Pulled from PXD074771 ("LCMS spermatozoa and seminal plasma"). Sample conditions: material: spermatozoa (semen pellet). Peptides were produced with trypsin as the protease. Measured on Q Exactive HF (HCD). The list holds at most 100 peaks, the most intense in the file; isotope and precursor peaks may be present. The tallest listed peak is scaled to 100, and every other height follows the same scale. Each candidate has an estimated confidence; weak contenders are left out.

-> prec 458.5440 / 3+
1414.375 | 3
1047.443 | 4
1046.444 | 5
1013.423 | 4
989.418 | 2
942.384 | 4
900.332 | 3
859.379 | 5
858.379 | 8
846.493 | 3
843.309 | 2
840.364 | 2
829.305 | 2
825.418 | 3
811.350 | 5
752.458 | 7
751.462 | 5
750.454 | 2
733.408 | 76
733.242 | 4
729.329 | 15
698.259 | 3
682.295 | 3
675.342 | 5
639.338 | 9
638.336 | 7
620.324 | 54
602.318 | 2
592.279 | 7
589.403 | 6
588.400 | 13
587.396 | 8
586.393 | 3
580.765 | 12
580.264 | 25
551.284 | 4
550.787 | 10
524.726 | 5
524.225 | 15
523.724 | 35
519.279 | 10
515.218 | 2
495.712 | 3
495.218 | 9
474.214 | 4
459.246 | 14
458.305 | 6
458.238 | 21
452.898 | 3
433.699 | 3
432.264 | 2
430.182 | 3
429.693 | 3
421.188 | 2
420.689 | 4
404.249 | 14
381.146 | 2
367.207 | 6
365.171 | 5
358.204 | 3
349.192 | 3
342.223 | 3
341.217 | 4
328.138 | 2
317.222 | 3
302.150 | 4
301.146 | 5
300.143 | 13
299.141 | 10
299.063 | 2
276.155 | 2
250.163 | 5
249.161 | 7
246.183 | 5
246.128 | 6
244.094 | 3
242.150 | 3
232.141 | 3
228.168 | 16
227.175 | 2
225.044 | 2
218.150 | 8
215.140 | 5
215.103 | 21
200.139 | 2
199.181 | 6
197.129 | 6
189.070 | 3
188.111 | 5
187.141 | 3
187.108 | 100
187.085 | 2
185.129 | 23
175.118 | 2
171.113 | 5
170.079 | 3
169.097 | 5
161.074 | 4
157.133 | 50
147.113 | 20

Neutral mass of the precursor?
1372.610 Da, the result of (m/z minus 1.00728) times 3.

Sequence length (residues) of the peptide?
Length: 12 residues.

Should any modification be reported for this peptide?
None.

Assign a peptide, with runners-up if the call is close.
- DVLGMEHNEMAK, probability 0.99

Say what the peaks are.
147.113 y1
218.150 y2
349.192 y3
592.279 y5
729.329 y6
365.171 y6 2+
858.379 y7
429.693 y7 2+
989.418 y8
495.218 y8 2+
1046.444 y9
523.724 y9 2+
580.264 y10 2+
215.103 b2
200.139 y2-H2O
840.364 y7-H2O
420.689 y7-H2O 2+
187.108 a2
188.111 a2 M+1
421.188 y7-H2O 2+ M+1
524.225 y9 2+ M+1
524.726 y9 2+ M+2
580.765 y10 2+ M+1
859.379 y7 M+1
1047.443 y9 M+1
Looks chimeric with: ALITDSGLK, charge 2, m/z 459.27; its peaks: b2 185.129, y4 404.249, y5 519.279, y6 620.324, y7 733.408, y8 846.493